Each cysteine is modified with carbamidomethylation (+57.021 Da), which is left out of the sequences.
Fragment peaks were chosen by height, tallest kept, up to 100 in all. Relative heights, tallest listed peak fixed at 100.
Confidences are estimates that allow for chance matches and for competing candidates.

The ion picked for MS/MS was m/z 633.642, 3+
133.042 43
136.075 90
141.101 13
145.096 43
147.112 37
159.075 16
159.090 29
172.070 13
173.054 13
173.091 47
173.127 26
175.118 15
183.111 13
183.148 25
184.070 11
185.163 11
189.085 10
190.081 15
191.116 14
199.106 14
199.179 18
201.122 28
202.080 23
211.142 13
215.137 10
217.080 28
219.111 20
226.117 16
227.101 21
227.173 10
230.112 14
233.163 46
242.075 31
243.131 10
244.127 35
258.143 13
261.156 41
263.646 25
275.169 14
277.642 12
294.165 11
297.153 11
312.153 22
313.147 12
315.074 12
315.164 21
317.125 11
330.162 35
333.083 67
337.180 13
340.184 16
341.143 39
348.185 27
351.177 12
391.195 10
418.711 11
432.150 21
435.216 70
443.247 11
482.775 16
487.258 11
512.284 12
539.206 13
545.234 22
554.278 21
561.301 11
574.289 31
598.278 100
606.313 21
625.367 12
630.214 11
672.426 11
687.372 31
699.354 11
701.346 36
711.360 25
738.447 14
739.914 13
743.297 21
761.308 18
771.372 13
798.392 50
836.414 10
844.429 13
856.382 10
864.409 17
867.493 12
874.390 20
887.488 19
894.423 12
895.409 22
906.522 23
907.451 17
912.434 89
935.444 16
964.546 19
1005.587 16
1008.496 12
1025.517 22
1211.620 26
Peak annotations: {"y1": 147.112, "y2": 261.156, "y3": 348.185, "y4": 435.216, "y5": 598.278, "y6": 711.360, "y7": 798.392, "y8": 912.434, "y9": 1025.517, "b2": 173.054, "b3": 333.083, "b4": 432.150, "b5": 545.234, "b7": 761.308, "b8": 874.390, "y2-NH3": 244.127, "y8-H2O": 894.423, "y8-NH3": 895.409, "y9-NH3": 1008.496, "b3-H2O": 315.074, "b7-H2O": 743.297, "b8-H2O": 856.382, "int INS-H2O": 297.153, "int LSE-H2O": 312.153, "int INS": 315.164, "int GCV": 317.125, "int LSE": 330.162, "int LSEL": 443.247, "imm(C(cam))": 133.042, "imm(Y)": 136.075}
Call: DGCVLSELINSLYSSNK
How sure: firm
Not ruled out: none close
Molecular formula: C80H131N21O30S | Cleavages seen: 14 of 16 | Neutral mass: 1897.904 Da | Residues whose order the peaks leave open: D1-G2, S6-E7

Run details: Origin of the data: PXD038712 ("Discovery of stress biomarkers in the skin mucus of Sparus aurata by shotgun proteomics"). The sample material stems from Sparus aurata. Conditions of this sample: material: skin mucus; treatment: repeated net-handling. The protease here was trypsin. The mass spectrometer was Q Exactive.